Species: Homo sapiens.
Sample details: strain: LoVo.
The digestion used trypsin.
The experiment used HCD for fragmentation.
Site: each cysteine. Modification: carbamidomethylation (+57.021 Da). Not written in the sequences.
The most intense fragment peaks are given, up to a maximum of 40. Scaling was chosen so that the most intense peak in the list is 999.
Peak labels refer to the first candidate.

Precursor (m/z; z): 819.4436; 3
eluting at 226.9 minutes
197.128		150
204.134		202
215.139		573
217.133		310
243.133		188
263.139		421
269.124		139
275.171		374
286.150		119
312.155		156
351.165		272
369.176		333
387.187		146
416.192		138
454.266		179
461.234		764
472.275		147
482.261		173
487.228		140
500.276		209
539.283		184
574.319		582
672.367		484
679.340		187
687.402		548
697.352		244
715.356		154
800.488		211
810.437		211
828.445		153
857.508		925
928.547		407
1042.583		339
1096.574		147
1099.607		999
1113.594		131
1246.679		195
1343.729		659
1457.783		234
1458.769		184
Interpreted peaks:
y2 +GK: 204.134
y3 +A: 275.171
y5 +GE: 461.234
y6 +L: 574.319
y7 +L: 687.402
y8 +L: 800.488
y9 +G: 857.508
y10 +A: 928.547
y11 +N: 1042.583
y12 +G: 1099.607
y13 +F: 1246.679
y14 +P: 1343.729
y14 2+: 672.367
y15 +N: 1457.783
b2 +EL: 243.133
b4 +SG: 387.187
b5 +L: 500.276
b8 +GSA: 715.356
b9 +L: 828.445
b11 +K(+43.01)N: 1113.594
b3-H2O: 312.155
b4-H2O: 369.176
b5-H2O: 482.261
b6-H2O: 539.283
b8-H2O: 697.352
b9-H2O: 810.437
b11-NH3: 1096.574
a2: 215.139
a5: 472.275
internal K(+43.01)N: 286.150
internal NPFG: 416.192
internal PFGNA: 487.228
Proposed sequence: ELSGLGSALK(+43.01)NPFGNAGLLLGEAGK
Reliability: almost certain, 99%
Runners-up: none close
Modifications: carbamylation on K10
Chemical formula: C108H178N30O35
Calculated monoisotopic mass: 2455.3071 Da
Bonds covered: 18 of 24
From protein: Very long-chain specific acyl-CoA dehydrogenase, mitochondrial (ACADVL, P49748)
Taxon: Homo sapiens
Observed mass: 2455.309 Da
Order taken from the database: E1-L2, S3-G4, G6-A8, G21-E22, G24-K25